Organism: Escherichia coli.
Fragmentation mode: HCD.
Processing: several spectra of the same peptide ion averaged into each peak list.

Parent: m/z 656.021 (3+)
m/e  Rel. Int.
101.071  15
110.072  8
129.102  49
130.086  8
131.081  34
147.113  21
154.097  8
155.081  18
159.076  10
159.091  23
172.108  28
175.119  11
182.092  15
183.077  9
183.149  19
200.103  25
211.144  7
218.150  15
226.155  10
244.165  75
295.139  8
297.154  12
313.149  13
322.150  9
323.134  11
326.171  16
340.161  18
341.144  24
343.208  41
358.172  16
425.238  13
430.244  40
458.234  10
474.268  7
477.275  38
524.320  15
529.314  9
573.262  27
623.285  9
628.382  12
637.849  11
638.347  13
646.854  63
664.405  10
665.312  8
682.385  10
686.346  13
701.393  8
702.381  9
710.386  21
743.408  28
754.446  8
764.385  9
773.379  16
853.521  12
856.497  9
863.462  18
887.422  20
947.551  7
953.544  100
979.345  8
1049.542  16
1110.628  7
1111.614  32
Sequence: KIPPEVLTSLN[Deamidated]SIDDPAR (90%)
PTMs: deamidation on N11
Chemical formula: C86H144N22O30
Monoisotopic mass: 1965.0419 Da
Explained intensity: 13%
Bonds covered: 7 of 17
Protein match: Lon protease (lon, P0A9M0)
Residues the ladder does not order: K1-V6, L7-N11, P16-A17
Peak labels: 343.21 = y3, 172.11 = y3++, 573.26 = y5, 773.38 = y7, 686.35 = y6, 175.12 = y1, 458.23 = y4, 664.41 = b6, 947.55 = b9-H2O